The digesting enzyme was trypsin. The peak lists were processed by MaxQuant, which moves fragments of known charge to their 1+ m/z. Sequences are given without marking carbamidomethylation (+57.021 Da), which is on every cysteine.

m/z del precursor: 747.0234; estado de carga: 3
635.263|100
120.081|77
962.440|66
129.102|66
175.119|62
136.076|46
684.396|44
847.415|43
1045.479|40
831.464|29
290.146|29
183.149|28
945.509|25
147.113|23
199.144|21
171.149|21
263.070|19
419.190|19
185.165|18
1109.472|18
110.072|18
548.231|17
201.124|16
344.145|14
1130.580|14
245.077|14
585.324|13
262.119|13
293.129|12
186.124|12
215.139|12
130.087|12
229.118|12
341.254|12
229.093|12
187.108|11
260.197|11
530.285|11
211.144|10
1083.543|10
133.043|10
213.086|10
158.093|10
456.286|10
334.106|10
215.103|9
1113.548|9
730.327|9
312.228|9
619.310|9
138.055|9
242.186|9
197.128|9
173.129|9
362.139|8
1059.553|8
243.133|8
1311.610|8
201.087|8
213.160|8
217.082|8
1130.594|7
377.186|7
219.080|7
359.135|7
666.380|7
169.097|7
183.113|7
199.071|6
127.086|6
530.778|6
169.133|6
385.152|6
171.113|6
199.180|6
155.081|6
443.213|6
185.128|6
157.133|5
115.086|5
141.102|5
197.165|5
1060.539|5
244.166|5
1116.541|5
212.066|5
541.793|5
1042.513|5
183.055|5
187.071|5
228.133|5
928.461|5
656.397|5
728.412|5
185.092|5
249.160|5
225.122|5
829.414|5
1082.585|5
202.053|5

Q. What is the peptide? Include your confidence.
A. KLVDEVFNNAM(ox)DVLSEEDR
How sure: very strong, 99%
Next best: none

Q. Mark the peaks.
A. {"175.119": "y1 +R", "290.146": "y2 +D", "419.190": "y3 +E", "548.231": "y4 +E", "635.263": "y5 +S", "847.415": "y7 +VL", "962.440": "y8 +D", "1109.472": "y9 +M(ox)", "242.186": "b2 +KL", "341.254": "b3 +V", "456.286": "b4 +D", "585.324": "b5 +E", "684.396": "b6 +V", "831.464": "b7 +F", "945.509": "b8 +N", "1059.553": "b9 +N", "530.285": "b9^2", "1130.580": "b10 +A", "158.093": "y1-NH3", "730.327": "y6-H2O", "829.414": "y7-H2O", "1045.479": "y9-CH4SO", "666.380": "b6-H2O", "928.461": "b8-NH3", "1042.513": "b9-NH3", "1113.548": "b10-NH3", "656.397": "a6", "173.129": "int(LS-CO)", "183.113": "int(LS-H2O)", "185.165": "int(LV-CO)", "187.108": "int(VD-CO)", "199.071": "int(SE-H2O)", "201.124": "int(LS)", "213.160": "int(LV)", "215.103": "int(VD)", "217.082": "int(SE)", "219.080": "int(AM(ox))", "229.093": "int(NN)", "229.118": "int(EV)", "245.077": "int(DE)", "262.119": "int(FN)", "263.070": "int(M(ox)D)", "334.106": "int(AM(ox)D)", "344.145": "int(VDE)", "362.139": "int(M(ox)DV)", "443.213": "int(VDEV)", "120.081": "imm F"}

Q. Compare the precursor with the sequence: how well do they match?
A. +0.4 ppm, based on a calculated m/z of 747.0231.

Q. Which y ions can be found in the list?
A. y1, y2, y3, y4, y5, y7, y8 and y9.

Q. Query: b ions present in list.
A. b2, b3, b4, b5, b6, b7, b8, b9 and b10.